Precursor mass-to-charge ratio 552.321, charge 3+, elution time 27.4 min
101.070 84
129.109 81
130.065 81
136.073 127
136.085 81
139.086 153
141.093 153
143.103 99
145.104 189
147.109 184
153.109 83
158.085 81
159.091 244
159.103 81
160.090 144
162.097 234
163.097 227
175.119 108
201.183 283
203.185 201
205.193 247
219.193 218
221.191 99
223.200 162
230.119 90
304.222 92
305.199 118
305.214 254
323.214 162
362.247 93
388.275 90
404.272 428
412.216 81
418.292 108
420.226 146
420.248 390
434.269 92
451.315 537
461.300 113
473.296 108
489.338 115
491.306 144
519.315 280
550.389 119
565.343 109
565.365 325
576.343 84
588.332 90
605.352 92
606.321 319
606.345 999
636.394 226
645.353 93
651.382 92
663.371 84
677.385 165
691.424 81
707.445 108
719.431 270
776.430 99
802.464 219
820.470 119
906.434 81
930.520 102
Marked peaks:
* 606.345 = b3
* 451.315 = y1
* 565.365 = y2
* 719.431 = b4
* 305.214 = tag ion
* 636.394 = y3
* 802.464 = b5-H2O
* 491.306 = b2
* 820.470 = b5
* 473.296 = b2-H2O
* 707.445 = y4
* 930.520 = b6-H2O
* 588.332 = b3-H2O
* 101.070 = immonium Q
Match: [iTRAQ8plex]-VSDLTQAANK[iTRAQ8plex] 0.99
Modified residues: an iTRAQ 8-plex tag on the N-terminus and an iTRAQ 8-plex tag on K10 | Calculated monoisotopic mass: 1653.9511 Da | Bond coverage: 8 of 9 | Precursor neutral mass: 1653.941 Da

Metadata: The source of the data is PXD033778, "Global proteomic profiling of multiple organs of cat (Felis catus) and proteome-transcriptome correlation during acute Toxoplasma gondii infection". The biological source of the sample is Felis catus. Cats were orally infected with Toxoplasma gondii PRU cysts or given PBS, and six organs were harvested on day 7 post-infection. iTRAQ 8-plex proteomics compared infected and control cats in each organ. Experimental condition: time: 7 days post-infection. The peptides result from digestion with trypsin. Instrument: TripleTOF 5600.